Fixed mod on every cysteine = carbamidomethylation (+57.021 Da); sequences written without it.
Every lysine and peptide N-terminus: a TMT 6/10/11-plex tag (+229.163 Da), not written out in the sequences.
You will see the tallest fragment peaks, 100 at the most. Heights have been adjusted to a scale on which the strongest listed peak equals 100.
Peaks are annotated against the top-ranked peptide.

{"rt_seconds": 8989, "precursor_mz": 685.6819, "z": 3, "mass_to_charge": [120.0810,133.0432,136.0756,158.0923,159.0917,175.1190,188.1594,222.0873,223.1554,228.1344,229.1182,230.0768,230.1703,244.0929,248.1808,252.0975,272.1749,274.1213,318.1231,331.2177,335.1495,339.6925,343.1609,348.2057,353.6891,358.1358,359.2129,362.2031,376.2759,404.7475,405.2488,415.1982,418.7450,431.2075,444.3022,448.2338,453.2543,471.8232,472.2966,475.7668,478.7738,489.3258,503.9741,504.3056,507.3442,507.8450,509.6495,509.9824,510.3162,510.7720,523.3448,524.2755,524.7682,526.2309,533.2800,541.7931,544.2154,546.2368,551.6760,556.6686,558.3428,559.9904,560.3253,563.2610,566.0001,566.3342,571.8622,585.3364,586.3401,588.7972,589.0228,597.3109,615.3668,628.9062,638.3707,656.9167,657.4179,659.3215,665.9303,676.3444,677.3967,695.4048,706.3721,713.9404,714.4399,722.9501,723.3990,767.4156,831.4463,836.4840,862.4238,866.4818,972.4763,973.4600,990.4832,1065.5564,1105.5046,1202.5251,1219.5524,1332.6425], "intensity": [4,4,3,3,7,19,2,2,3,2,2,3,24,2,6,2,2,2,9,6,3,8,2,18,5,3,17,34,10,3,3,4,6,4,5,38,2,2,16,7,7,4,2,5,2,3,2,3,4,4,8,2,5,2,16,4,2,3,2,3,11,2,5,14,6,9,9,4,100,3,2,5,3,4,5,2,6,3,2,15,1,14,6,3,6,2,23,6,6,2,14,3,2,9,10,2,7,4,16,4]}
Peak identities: 133.04 C(cam) immonium, 158.09 y1-17, 159.09 W immonium, 175.12 y1, 228.13 internal-IN, 229.12 internal-LD, 230.08 internal-ND, 230.17 cleaved tag, 244.09 internal-DQ, 274.12 internal-LC, 318.12 y2-17, 331.22 a1, 335.15 y2, 343.16 internal-LND, 353.69 b4-17^2, 358.14 internal-NDQ, 359.21 b1, 362.20 b4^2, 415.20 internal-WLD, 418.75 b5^2, 431.21 y3-17, 444.30 a2, 448.23 y3, 472.30 b2, 475.77 b6^2, 524.28 b7-18^2, 524.77 b7-17^2, 533.28 b7^2, 544.22 internal-NDQW, 546.24 y4-17, 558.34 a3, 563.26 y4, 586.34 b3, 588.80 b8-17^2, 597.31 b8^2, 659.32 y5-17, 676.34 y5, 695.40 a4, 706.37 b4-17, 723.40 b4, 836.48 b5, 862.42 y6, 972.48 y7-18, 973.46 y7-17, 990.48 y7, 1065.56 b7, 1105.50 y8, 1202.53 y9-17, 1219.55 y9, 1332.64 y10
Hits:
* EINHLNDQWLDLCR	firm
Modifications: only the fixed ones
Molecular formula: C86[13C]4H140N25[15N]O27S
Error: +1.6 ppm
Explained intensity: 71%
Protein match: Nesprin-1 (SYNE1, Q8NF91)
Observed mass: 2054.024 Da

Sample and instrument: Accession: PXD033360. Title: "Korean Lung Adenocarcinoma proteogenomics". Biological source: Homo sapiens. The sample: material: lung tissue; clinical group: never-smoker lung adenocarcinoma without EGFR or ALK alteration; extract: tryptic peptides, high-pH reversed-phase fraction, global proteome; fraction: 9. Digestion of the proteins employed trypsin. Run on Q Exactive, fragmented with HCD.